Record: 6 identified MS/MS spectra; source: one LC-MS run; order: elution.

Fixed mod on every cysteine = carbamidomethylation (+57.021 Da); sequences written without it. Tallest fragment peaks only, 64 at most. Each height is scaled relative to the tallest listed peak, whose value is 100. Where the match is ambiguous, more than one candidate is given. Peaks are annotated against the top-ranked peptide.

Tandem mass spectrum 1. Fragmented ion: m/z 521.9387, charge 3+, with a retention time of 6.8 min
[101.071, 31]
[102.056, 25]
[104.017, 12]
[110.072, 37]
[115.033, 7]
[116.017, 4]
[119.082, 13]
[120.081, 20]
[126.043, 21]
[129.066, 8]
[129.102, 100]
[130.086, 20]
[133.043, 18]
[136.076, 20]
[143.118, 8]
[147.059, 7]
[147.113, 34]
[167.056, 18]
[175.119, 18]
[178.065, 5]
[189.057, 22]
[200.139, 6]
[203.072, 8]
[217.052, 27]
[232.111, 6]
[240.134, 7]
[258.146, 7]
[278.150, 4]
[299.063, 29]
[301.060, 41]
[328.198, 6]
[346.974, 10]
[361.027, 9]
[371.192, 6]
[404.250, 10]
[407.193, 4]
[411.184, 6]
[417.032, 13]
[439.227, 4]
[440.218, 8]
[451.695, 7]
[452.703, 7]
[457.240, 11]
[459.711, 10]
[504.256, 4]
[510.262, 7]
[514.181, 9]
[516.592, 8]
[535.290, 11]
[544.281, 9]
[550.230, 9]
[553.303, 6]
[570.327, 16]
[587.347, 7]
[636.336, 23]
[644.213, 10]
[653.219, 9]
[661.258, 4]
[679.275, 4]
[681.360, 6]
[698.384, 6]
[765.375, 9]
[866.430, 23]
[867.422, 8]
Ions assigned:
101.071	immonium Q
102.056	immonium E
129.102	y1-H2O
130.086	y1-NH3
147.113	y1
200.139	b2
258.146	y2-H2O
328.198	b3
371.192	int QEL
404.250	y3
439.227	b4-H2O
440.218	b4-NH3
457.240	b4
535.290	y4
553.303	b5-NH3
570.327	b5
636.336	y5
681.360	b6-NH3
698.384	b6
765.375	y6
866.430	y7
Best candidate: KAQELQTETMKEK, 99%

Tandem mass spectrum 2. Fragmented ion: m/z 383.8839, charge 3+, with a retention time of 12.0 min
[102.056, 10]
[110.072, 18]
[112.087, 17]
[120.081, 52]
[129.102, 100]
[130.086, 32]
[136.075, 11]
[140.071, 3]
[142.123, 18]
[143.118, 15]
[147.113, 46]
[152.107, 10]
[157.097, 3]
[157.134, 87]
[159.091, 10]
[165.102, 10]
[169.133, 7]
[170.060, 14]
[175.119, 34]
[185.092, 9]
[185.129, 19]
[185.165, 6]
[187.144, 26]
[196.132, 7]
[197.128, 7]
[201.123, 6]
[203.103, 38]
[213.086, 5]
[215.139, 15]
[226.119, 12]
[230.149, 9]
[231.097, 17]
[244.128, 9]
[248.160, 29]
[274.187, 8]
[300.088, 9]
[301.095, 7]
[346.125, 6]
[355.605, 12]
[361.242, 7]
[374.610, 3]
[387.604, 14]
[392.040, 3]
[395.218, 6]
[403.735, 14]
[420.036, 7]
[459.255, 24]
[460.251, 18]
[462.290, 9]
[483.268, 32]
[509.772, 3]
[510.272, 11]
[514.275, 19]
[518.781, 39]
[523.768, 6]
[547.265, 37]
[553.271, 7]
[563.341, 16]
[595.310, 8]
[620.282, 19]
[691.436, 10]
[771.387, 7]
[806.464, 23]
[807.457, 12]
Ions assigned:
102.056	immonium E
129.102	y1-H2O
130.086	y1-NH3
147.113	y1
187.144	a2
197.128	b2-H2O
215.139	b2
230.149	y2-H2O
248.160	y2
346.125	int TED
361.242	y3
395.218	y7-NH3++
403.735	y7++
459.255	y8-H2O++
462.290	y4
509.772	y9-H2O++
510.272	y9-NH3++
518.781	y9++
563.341	y5
691.436	y6
771.387	b7-H2O
806.464	y7
Best candidate: LTEDKTTLTK, 99%

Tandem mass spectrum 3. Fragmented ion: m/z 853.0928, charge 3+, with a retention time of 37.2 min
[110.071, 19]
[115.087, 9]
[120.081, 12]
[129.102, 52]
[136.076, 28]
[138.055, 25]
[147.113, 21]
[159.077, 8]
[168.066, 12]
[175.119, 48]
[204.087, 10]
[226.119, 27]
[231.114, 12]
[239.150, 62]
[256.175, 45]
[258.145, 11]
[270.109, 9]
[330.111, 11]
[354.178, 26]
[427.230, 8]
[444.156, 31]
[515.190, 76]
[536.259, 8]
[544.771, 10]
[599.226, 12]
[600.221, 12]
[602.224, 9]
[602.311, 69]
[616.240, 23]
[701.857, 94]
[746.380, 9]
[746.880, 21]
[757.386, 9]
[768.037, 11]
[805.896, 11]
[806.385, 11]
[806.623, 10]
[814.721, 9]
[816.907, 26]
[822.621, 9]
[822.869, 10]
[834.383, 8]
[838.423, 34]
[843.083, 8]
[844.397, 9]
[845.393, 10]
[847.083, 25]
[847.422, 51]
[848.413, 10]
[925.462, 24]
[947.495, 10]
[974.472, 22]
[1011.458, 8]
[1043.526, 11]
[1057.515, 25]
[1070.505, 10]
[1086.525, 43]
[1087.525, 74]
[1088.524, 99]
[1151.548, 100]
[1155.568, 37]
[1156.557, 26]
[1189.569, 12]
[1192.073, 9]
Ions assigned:
120.081	b2-NH3++
175.119	y1
226.119	int PQ
239.150	b2-NH3
256.175	b2
427.230	y4-NH3
701.857	y13++
757.386	y14-H2O++
768.037	y21+++
805.896	b14++
816.907	y15++
847.083	precursor-H2O+++
847.422	precursor-NH3+++
925.462	b8
947.495	y9
974.472	y18++
1057.515	b19++
1151.548	y21++
1155.568	b10
1156.557	b21++
1192.073	b22++
Best candidate: VRPQEVSETEPSRDMLSTAPTAR, 90%

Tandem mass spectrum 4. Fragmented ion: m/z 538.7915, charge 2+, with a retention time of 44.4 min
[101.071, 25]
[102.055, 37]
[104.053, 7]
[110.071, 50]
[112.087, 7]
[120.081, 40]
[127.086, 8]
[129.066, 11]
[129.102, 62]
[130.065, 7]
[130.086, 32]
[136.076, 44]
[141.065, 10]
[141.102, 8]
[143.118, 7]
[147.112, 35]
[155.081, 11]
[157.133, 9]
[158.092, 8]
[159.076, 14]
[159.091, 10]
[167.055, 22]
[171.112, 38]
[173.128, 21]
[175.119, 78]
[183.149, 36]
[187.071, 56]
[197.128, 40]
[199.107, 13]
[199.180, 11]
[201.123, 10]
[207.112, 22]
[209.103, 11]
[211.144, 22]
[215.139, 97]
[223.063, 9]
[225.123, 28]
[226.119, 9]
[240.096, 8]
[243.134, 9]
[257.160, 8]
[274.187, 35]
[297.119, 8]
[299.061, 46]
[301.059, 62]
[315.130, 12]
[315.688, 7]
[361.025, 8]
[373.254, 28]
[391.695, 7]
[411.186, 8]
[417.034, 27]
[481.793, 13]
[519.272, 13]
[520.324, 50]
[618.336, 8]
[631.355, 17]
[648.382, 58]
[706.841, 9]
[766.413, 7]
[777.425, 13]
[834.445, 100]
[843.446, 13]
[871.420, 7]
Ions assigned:
101.071	immonium Q
102.055	a1
112.087	immonium R-NH3
120.081	immonium F
158.092	y1-NH3
175.119	y1
215.139	a2
225.123	b2-H2O
243.134	b2
257.160	y2-NH3
274.187	y2
297.119	int GEQ-H2O
315.130	int GEQ
373.254	y3
411.186	b4-H2O
520.324	y4
631.355	y5-NH3
648.382	y5
777.425	y6
834.445	y7
Best candidate: ELGEQFVVR, 99%

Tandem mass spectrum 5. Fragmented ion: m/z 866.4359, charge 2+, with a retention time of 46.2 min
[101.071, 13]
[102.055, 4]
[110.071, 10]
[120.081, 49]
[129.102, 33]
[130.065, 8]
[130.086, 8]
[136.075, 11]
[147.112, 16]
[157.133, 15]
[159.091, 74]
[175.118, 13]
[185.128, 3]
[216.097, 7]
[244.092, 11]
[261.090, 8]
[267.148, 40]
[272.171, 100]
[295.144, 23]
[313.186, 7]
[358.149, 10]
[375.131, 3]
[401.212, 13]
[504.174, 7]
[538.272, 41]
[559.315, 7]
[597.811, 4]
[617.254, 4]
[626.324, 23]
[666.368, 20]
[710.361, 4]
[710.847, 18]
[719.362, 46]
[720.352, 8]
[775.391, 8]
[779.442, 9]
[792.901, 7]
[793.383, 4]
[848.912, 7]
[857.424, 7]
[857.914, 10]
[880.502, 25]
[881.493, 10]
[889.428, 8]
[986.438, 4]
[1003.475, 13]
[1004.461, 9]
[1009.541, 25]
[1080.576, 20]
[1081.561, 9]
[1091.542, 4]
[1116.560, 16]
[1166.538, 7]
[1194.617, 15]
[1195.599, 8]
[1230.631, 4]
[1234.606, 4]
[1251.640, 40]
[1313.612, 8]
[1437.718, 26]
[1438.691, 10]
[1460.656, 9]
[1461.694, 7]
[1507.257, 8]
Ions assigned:
102.055	immonium E
110.071	immonium H
120.081	immonium F
159.091	immonium W
175.118	y1
267.148	a2
272.171	y2
295.144	b2
358.149	int WGN
401.212	y3
538.272	y4
626.324	y11++
666.368	y5
710.361	y12-H2O++
710.847	y12-NH3++
719.362	y12++
779.442	y6
792.901	y13++
857.424	precursor-H2O++
857.914	precursor-NH3++
880.502	y7
1009.541	y8
1080.576	y9
1234.606	y11-NH3
1251.640	y11
1437.718	y12
Best candidate: FFWGNAETLKHEPR, 99%
Looks chimeric with: GGEMEILNNTDNQGIK, charge 2, m/z 866.91; its peaks: y1 147.112, b3 244.092, b4 375.131, b5 504.174, y5 559.315, b6 617.254, y7 775.391, y9 1003.475, y10 1116.560

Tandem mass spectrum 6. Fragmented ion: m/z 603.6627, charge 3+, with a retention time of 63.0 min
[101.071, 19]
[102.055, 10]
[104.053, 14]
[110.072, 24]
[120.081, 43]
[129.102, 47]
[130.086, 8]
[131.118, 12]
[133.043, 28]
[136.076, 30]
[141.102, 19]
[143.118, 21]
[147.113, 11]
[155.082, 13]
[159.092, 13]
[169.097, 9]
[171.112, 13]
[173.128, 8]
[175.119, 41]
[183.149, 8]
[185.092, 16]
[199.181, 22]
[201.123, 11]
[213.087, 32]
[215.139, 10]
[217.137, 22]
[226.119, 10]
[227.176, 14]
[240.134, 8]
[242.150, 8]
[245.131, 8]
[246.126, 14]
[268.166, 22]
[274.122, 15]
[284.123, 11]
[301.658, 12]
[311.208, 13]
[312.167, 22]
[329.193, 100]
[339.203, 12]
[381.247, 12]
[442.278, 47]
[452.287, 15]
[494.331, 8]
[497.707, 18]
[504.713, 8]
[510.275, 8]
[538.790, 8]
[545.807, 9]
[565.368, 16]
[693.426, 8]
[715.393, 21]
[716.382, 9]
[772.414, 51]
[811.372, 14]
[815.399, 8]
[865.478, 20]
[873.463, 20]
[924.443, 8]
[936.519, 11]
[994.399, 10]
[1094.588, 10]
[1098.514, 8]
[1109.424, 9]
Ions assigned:
101.071	immonium Q
133.043	immonium C(cam)
141.102	a2
143.118	int GI-CO
155.082	int PG
169.097	b2
171.112	int GI
175.119	y1
199.181	int IL-CO
226.119	b3
227.176	int IL
242.150	int LQ
246.126	int LC-CO
268.166	int PGI
274.122	int LC
301.658	y5++
311.208	a4
312.167	y3-NH3
329.193	y3
339.203	b4
381.247	int PGIL
442.278	y4
452.287	b5
494.331	int PGILL
565.368	b6
693.426	b7
715.393	y6
772.414	y7
865.478	b9
873.463	y8
936.519	b10
1094.588	b12
Best candidate: APGILLQDGATGLCLPGR, 99%

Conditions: The material is from Homo sapiens. Protease: trypsin. Fragmentation method: HCD.